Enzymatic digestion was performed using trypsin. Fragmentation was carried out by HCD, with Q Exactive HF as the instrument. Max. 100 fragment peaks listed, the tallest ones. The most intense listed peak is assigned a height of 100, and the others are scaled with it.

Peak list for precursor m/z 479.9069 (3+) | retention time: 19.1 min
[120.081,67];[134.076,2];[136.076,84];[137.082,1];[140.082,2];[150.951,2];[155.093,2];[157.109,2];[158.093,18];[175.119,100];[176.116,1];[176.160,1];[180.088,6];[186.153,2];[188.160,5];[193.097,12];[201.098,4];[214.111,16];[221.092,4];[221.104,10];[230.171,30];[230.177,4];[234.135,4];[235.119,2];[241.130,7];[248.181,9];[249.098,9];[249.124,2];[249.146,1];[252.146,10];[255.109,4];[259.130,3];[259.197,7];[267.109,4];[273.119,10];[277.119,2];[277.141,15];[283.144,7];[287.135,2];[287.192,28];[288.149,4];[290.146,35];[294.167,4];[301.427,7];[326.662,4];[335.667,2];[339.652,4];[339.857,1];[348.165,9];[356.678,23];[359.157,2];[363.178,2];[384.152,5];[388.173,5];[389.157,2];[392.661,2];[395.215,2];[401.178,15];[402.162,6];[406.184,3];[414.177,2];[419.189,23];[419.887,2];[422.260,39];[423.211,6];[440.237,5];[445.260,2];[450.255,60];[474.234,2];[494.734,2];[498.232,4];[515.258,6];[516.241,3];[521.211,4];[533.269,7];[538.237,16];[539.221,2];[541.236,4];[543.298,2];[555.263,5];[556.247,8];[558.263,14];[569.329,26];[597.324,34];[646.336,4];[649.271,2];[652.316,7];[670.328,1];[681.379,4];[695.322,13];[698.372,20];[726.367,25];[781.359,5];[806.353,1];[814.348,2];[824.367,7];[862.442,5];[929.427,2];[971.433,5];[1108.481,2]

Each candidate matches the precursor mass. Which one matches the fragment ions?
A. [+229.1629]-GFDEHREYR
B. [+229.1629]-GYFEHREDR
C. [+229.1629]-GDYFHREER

B = [+229.1629]-GYFEHREDR.

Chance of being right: 99%
Peak identities: 120.08 = immonium F, 136.08 = immonium Y, 157.11 = y1-H2O, 158.09 = y1-NH3, 175.12 = y1, 230.17 = tag ion, 249.10 = int EH-H2O, 249.12 = int FE-CO, 259.20 = a1, 267.11 = int EH, 273.12 = y2-NH3, 277.12 = int FE, 287.19 = b1, 288.15 = y4++, 290.15 = y2, 294.17 = int HR, 348.17 = y5-NH3++, 356.68 = y5++, 401.18 = y3-H2O, 402.16 = y3-NH3, 414.18 = int FEH, 419.19 = y3, 422.26 = a2, 423.21 = b5-H2O++, 450.26 = b2, 474.23 = prec-NH3+++, 494.73 = y7++, 538.24 = int HRED, 558.26 = y4-NH3, 569.33 = a3, 597.32 = b3, 695.32 = y5-NH3, 698.37 = a4, 726.37 = b4, 824.37 = y6-NH3, 971.43 = y7-NH3